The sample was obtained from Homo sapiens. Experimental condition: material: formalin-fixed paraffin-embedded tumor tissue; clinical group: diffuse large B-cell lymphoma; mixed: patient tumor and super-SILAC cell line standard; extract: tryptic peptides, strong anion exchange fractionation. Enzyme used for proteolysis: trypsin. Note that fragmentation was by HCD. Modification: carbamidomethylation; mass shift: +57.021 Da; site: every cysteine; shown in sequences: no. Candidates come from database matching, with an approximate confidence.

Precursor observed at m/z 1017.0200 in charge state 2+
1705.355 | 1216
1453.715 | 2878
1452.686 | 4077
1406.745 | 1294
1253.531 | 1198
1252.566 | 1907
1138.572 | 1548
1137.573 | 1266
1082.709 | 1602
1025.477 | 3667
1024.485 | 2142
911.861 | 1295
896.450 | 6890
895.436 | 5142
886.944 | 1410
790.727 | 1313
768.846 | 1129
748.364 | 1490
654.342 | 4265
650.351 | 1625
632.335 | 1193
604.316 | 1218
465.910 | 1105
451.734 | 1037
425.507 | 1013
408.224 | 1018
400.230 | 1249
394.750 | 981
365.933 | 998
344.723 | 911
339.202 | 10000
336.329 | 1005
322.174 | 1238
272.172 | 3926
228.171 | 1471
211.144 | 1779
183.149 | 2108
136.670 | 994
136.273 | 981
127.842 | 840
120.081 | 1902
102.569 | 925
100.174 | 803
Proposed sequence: QIPLQ[Deamidated]SLDLEFGSGFQPR (fairly confident, 90%); or Q[Deamidated]IPLQSLDLEFGSGFQPR (doubtful, 5%)
These differ only in where the modification sits.
Formula: C92H141N23O29; Precursor mass error: -0.5 ppm; Share of listed intensity explained: 55%; Bond coverage: 10 of 17; Protein's organism: Homo sapiens; Neutral mass: 2032.025 Da
Matched peaks, assuming the first: immonium F = 120.081, int(IP-CO) = 183.149, int(IP) = 211.144, y2+ = 272.172, b3-NH3+ = 322.174, b3+ = 339.202, y3+ = 400.230, y5+ = 604.316, b6-H2O+ = 650.351, y7+ = 748.364, y8+ = 895.436, y16++ = 896.450, y9+ = 1024.485, y10+ = 1137.573, y10+ isotope = 1138.572, y13+ = 1452.686